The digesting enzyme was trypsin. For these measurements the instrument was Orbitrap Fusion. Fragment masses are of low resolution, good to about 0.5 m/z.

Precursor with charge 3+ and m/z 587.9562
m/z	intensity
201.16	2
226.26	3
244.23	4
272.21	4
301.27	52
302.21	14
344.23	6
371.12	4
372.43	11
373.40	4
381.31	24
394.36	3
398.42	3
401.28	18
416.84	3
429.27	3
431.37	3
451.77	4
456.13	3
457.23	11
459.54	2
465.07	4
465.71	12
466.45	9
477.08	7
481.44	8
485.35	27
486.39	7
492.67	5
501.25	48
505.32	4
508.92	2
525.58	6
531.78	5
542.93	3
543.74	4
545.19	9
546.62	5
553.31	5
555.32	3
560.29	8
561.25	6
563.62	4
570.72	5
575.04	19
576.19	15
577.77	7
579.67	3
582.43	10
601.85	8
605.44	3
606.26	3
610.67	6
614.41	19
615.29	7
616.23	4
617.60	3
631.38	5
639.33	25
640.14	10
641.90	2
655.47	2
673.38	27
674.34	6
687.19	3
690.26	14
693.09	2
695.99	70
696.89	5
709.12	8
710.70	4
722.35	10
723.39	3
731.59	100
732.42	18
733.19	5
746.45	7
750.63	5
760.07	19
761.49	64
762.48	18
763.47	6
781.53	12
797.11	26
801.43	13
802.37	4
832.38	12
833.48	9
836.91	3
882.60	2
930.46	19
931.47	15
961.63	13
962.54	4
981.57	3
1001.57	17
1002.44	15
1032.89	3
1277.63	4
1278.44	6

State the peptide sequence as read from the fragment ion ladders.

The precursor, m/z 587.9562 with charge state 3+, has neutral mass 1760.847 Da.

Reading from the C-terminal end, the y series starts at water plus a proton (19.018):
y2 244.23: +225.21 = a gap that may be K/Q + P (this step gives no order)
y3 301.27: +57.04 = G
y4 372.43: +71.16 = A
y5 485.35: +112.92 = L/I
y6 614.41: +129.06 = E
y7 761.49: +147.08 = F
y9 961.63: +200.14 = a gap that may be A + E, or L/I + S, or T + V (this step gives no order)
Last y -> MH+ (whole peptide): 800.22 = an open gap

b ladder, read from the N-terminal end, beginning with a proton (1.007):
b2 201.16: +200.15 = a gap that may be A + E, or L/I + S, or T + V (this step gives no order)
b4 431.37: +230.21 = a gap that may be D + D, or E + T, or M + V (this step gives no order)
b5 560.29: +128.92 = E
b6 673.38: +113.09 = L/I
b7 801.43: +128.05 = K/Q
b8 930.46: +129.03 = E
b9 1001.57: +71.11 = A
b11 1277.63: +276.06 = a gap that may be E + F, or E + M(+15.99), or L/I + Y (this step gives no order)

Sequence with mass gaps: <gap 200.15><gap 230.21>EL(K/Q)EAFELAG<gap 225.21>. Any L could be I.

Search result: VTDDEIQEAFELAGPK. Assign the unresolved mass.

200.15: VT, 200.116 by calculation
230.21: DD, 230.054 by calculation
225.21: PK, 225.148 by calculation
Whole peptide: calculated 1760.847 Da, measured 1760.847.

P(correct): 0.99
Ions assigned:
ion	m/z
y2	244.23
y3	301.27
y4	372.43
y5	485.35
y6	614.41
y7	761.49
y7++	381.31
y8++	416.84
y9	961.63
y9++	481.44
y10++	545.19
y11++	601.85
y14++	781.53
b2	201.16
b4	431.37
b5	560.29
b6	673.38
b7	801.43
b7++	401.28
b8	930.46
b8++	465.71
b9	1001.57
b9++	501.25
b10++	575.04
b11	1277.63
b11++	639.33
b12++	695.99
b13++	731.59
b14++	760.07
y2-H2O	226.26
b13-H2O++	722.35
y8 or y15++	832.38
y5 13C	486.39
y6 13C	615.29
b6 13C	674.34
y7 13C	762.48
b7 13C	802.37
y9 13C	962.54